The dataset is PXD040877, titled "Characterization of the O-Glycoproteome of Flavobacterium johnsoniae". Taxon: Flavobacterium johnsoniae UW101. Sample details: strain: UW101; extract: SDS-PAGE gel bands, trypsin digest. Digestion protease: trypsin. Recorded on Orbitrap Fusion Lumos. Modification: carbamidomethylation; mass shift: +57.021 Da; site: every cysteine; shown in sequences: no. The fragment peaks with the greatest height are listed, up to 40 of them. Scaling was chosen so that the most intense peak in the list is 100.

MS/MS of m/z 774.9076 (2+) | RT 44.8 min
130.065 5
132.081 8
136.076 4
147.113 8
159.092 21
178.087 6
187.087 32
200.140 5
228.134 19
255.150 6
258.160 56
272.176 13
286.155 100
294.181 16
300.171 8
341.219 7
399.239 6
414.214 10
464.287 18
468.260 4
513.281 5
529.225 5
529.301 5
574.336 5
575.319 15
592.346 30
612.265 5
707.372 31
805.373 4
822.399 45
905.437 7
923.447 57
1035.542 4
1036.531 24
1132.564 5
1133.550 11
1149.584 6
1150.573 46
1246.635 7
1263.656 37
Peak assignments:
mz,ion
147.113,y1
1036.531,y8
1150.573,y9
1263.656,y10
286.155,b2
399.239,b3
513.281,b4
1132.564,y9-18
1133.550,y9-17
1246.635,y10-17
258.160,a2
200.140,internal LN-28
228.134,internal LN
272.176,internal WL-28
300.171,internal WL
414.214,internal WLN
136.076,Y immonium
159.092,W immonium
Putative peptide: VWLNPDRMRAYK
Estimated probability: 90%
Modified residues: none
Formula: C70H109N21O17S
Theoretical neutral mass: 1547.8031 Da
Mass error: -1.6 ppm
Matched intensity: 55%
Backbone bonds with an ion: 4 of 11
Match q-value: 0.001
From protein: Transporter, hydrophobe/amphiphile efflux-1 (HAE1) family (Fjoh_4408, A5FBL0)
Position in protein: 187-198
Neutral mass: 1547.801 Da
Stretches of unproven order: V1-W2, P5-Y11